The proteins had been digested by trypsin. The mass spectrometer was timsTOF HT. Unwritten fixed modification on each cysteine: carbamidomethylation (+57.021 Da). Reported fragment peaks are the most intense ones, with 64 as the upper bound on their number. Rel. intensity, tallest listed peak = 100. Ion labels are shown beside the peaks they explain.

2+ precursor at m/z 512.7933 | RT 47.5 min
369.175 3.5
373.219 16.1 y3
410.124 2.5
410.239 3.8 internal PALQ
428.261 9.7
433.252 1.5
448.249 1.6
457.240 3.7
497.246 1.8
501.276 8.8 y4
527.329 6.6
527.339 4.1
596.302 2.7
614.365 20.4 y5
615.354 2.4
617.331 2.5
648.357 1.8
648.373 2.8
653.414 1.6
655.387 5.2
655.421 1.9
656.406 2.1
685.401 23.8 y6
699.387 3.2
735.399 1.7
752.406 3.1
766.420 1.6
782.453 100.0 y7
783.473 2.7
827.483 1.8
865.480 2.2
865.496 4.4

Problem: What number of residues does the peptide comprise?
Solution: The peptide has 9 residues.

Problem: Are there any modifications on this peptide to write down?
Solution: No, none.

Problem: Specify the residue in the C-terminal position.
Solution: Arginine (R)

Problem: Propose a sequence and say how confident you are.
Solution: EIPALQPTR
Confidence in the match: confident